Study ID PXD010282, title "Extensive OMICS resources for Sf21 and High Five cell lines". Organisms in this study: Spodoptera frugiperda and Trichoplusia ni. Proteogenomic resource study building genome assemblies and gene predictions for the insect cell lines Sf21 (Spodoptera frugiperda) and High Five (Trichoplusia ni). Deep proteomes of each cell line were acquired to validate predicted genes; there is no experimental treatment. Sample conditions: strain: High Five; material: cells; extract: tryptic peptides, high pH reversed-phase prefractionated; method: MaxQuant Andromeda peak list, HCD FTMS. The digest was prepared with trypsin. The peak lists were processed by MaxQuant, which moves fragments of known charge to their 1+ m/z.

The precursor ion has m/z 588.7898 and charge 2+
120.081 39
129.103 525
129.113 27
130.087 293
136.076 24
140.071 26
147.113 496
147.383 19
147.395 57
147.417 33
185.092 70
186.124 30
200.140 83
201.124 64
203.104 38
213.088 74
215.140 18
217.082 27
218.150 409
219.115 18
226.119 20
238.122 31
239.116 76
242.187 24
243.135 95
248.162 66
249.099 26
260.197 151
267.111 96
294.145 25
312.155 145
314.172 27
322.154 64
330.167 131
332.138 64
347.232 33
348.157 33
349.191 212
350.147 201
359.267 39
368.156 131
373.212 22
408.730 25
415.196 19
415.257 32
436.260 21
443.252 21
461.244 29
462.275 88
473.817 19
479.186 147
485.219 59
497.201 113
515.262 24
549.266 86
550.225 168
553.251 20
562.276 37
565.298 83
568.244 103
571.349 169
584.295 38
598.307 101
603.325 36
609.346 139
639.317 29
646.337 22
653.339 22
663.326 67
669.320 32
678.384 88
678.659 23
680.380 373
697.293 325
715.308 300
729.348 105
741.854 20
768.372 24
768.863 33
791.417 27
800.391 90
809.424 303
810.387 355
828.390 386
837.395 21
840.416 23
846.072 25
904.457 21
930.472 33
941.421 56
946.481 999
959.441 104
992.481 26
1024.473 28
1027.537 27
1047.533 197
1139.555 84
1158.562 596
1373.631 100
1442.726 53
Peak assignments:
mz,ion
147.113,y1
218.150,y2
349.191,y3
462.275,y4
609.346,y5
680.380,y6
809.424,y7
946.481,y8
1047.533,y9
368.156,b3
497.201,b4
568.244,b5
715.308,b6
828.390,b7
959.441,b8
129.103,y1-H2O
130.087,y1-NH3
200.140,y2-H2O
201.124,y2-NH3
791.417,y7-H2O
515.262,y9-H2O++
213.088,b2-H2O
350.147,b3-H2O
479.186,b4-H2O
550.225,b5-H2O
697.293,b6-H2O
810.387,b7-H2O
941.421,b8-H2O
203.104,a2
800.391,a7
219.115,internal AF
239.116,internal TH
249.099,internal HE-H2O
267.111,internal HE
348.157,internal EAF
461.244,internal EAFL
485.219,internal HEAF
120.081,immonium F
Putative peptide: ETHEAFLMAK (confidence 0.99)
Calculated mass: 1175.5645 Da; Mass error: +0.5 ppm; Explained intensity: 67%; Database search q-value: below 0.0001; Observed mass: 1175.565 Da